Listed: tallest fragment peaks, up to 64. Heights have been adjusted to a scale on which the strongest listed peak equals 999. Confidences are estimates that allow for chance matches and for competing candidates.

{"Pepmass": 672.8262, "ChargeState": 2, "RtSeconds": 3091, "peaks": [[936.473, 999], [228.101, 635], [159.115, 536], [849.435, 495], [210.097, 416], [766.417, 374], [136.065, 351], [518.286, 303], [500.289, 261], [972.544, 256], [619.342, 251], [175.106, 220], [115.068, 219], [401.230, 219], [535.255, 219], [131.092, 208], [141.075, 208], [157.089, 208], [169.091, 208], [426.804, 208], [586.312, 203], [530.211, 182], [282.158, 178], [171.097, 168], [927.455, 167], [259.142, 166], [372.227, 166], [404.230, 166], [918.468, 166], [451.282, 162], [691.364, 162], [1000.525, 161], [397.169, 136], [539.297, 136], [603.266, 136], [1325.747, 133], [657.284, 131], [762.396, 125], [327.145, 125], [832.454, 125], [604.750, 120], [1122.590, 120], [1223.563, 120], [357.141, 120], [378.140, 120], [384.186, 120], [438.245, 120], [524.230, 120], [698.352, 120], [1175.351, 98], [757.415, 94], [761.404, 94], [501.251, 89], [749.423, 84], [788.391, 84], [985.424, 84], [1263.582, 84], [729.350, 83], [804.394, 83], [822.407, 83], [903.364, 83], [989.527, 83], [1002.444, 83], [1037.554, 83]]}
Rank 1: ASSVSM[+15.9949]FTEITR 0.90
Modifications: oxidation on M6; Formula: C56H93N15O21S; Monoisotopic mass: 1343.6391 Da; Bond coverage: 3 of 11; From protein: Large ribosomal subunit protein uL2 (rplB, Q8NT05); Location: 15-26; Taxon: Corynebacterium glutamicum; Order not shown by the fragments: A1-M6, E9-R12
What each peak is:
| m/z | ion |
|---|---|
| 518.286 | y4 |
| 619.342 | y5 |
| 766.417 | y6 |
| 259.142 | y2-NH3 |
| 372.227 | y3-NH3 |
| 500.289 | y4-H2O |
| 936.473 | y8-CH4SO |
| 228.101 | b3-H2O |

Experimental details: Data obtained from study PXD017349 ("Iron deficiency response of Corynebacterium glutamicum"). The sample was sourced from Corynebacterium glutamicum ATCC 13032. Cells disrupted by bead beating; soluble proteins digested in solution with trypsin; ultrafiltered through a 10 kDa filter; nanoLC-MS/MS shotgun (DDA) and SWATH-MS on a TripleTOF 6600. Experimental condition: strain: ATCC 13032; genotype: wild type; material: cells; medium: glucose minimal medium; time: late exponential phase; treatment: regular iron; dose: 36 µM iron. The peptides come from proteins digested with trypsin. These spectra were measured on TripleTOF 6600.